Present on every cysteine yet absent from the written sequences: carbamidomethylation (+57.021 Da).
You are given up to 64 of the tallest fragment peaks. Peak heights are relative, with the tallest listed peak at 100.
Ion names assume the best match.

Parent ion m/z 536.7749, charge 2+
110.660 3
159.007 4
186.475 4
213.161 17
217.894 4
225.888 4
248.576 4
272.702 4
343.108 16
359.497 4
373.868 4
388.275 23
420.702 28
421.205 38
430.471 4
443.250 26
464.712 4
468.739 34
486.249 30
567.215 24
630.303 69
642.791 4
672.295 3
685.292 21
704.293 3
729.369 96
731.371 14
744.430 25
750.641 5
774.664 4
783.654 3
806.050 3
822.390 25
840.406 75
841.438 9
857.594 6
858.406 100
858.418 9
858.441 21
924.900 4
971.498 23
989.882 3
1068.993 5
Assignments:
y4 630.303
y5 +V 729.369
y6 +E 858.418
y7 +L 971.498
y7++ 486.249
b4 443.250
y6-H2O 840.406
y6-H2O++ 420.702
int LV 213.161
int VY(+79.97) 343.108
Top candidate: TLEVY(+79.97)LVR
Est. probability: 0.95
Molecular formula: C46H78N11O16P | Precursor mass error: -1.2 ppm | Intensity explained: 48% | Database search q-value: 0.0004 | From protein: Ubiquitin carboxyl-terminal hydrolase 15 (USP15, Q9Y4E8) | Location: 475-482 | Measured neutral mass: 1071.535 Da | Residues the ladder does not order: Y5-R8

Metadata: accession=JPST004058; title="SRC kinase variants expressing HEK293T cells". Sample origin: Homo sapiens. Sample details: strain: HEK293T; material: cell lysate; extract: TiO2 phosphopeptide enrichment. Enzymatic digestion was performed using trypsin.